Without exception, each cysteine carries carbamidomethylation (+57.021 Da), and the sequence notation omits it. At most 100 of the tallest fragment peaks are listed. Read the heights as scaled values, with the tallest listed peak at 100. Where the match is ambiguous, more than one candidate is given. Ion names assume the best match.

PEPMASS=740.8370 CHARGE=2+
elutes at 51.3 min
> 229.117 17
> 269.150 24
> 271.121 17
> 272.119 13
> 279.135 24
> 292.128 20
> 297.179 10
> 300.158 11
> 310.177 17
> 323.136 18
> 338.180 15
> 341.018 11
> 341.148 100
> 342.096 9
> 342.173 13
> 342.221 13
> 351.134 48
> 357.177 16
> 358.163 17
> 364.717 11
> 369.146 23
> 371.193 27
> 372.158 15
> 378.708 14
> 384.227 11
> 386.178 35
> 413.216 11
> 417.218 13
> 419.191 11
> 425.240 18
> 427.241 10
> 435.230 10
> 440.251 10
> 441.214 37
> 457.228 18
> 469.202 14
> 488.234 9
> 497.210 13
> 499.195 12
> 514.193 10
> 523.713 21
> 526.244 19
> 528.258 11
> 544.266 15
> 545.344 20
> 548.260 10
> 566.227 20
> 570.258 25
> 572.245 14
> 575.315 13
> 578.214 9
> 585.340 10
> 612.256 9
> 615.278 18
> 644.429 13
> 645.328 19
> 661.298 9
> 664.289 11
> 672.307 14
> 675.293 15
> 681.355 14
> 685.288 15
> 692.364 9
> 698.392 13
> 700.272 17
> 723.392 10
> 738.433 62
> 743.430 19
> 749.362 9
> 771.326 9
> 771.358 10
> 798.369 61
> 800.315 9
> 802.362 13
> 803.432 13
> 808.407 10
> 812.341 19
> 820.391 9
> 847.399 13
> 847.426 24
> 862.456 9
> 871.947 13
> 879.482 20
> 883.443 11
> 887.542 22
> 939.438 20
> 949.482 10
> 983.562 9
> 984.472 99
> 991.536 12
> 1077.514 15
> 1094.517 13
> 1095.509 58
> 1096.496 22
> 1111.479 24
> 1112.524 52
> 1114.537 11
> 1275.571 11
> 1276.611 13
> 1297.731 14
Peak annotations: y2 +YK (310.177) | y3 +M (441.214) | y4 +E (570.258) | y5 +D (685.288) | y6 +I (798.369) | y8 +SV (984.472) | y9 +Q (1112.524) | y10 +Y (1275.571) | b2 +(+42.01)-YY (369.146) | b3 +Q (497.210) | y9-H2O (1094.517) | y9-NH3 (1095.509) | y9-NH3²⁺ (548.260) | b2-H2O (351.134) | b4-H2O (566.227) | a2 (341.148) | a3 (469.202) | IDE internal (358.163) | VIDE internal (457.228)
Ranked matches:
  (+42.01)-YYQSVIDEMYK - 85%
  other - 15%
Modified residues: acetylation on the N-terminus; Molecular formula: C68H97N13O22S; Monoisotopic mass: 1479.6592 Da; Precursor mass error: +0.2 ppm; Matched intensity: 35%; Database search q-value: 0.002; Order not shown by the fragments: S4-V5, Y10-K11

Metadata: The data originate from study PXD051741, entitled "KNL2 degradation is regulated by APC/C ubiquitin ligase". Sample source (organism): Arabidopsis thaliana. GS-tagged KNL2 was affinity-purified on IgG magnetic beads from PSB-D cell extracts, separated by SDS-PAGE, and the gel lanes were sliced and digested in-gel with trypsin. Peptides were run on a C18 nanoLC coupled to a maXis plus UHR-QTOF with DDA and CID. Sample conditions: extract: IgG bead affinity purification, in-gel tryptic digest. Digestion: trypsin. Instrument for these spectra: maXis.